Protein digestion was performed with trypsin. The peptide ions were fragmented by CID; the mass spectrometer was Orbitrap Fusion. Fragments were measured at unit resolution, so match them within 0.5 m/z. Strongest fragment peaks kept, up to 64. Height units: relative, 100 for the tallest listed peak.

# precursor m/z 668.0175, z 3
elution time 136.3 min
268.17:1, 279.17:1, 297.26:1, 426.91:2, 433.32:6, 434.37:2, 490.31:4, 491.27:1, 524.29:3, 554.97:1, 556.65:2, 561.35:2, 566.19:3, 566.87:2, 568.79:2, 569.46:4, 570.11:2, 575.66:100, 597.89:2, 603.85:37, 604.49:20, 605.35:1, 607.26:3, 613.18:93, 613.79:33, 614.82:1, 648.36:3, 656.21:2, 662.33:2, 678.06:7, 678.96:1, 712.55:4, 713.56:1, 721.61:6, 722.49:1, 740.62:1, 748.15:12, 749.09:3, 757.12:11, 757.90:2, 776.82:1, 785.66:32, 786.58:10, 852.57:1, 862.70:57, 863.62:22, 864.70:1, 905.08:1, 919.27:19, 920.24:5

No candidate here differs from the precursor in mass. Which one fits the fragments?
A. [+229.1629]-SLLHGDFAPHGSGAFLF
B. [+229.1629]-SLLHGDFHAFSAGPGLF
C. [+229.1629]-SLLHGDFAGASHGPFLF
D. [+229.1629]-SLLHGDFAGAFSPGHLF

B

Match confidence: 99%
Ions assigned: 433.32 y4, 434.37 y4+i, 490.31 y5, 491.27 y5+i, 575.66 y11^2 or b15^3, 604.49 b9^2, 613.18 b16^3, 648.36 y7, 678.06 b10^2, 712.55 b11-H2O^2, 748.15 b12-H2O^2, 757.12 b12^2, 785.66 b13^2, 862.70 b15^2, 919.27 b16^2